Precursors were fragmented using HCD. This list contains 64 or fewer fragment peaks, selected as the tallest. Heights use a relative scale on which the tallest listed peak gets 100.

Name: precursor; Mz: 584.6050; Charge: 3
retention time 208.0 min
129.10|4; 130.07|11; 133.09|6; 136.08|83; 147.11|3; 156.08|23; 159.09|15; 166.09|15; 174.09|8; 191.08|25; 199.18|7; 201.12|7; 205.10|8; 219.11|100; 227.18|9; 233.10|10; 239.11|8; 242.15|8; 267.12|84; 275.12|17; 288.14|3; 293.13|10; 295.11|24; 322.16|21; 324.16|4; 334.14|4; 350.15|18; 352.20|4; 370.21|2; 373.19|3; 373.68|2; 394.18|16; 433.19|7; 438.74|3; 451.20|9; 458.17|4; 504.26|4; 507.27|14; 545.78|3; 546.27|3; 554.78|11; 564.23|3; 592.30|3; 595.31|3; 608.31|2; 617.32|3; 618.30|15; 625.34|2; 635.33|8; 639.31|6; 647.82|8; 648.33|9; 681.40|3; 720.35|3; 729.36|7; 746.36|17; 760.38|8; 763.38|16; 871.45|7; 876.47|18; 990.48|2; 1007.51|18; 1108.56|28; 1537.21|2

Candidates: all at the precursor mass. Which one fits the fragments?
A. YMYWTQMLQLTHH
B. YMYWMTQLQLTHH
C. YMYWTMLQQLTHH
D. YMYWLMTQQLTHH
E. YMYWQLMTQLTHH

The peptide is YMYWTMLQQLTHH (C).

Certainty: near certain
Peak identities: 136.08 is Y immonium, 156.08 is y1, 159.09 is W immonium, 205.10 is internal TM-CO, 233.10 is internal TM, 239.11 is internal TH, 242.15 is internal LQ, 267.12 is a2, 275.12 is y2-H2O, 288.14 is internal WT, 293.13 is y2, 295.11 is b2, 322.16 is internal YW-CO, 350.15 is internal YW, 352.20 is internal LTH, 370.21 is internal LQQ, 373.19 is y6-H2O(2+), 373.68 is y6-NH3(2+), 394.18 is y3, 433.19 is internal YWT-H2O, 438.74 is y7(2+), 451.20 is internal YWT, 458.17 is b3, 504.26 is y8(2+), 507.27 is y4, 545.78 is y9-H2O(2+), 546.27 is y9-NH3(2+), 554.78 is y9(2+), 617.32 is y5-H2O, 618.30 is y5-NH3, 635.33 is y5, 639.31 is y10-NH3(2+), 647.82 is y10(2+), 720.35 is y11-H2O(2+), 729.36 is y11(2+), 746.36 is y6-NH3, 763.38 is y6, 876.47 is y7, 990.48 is y8-NH3, 1007.51 is y8, 1108.56 is y9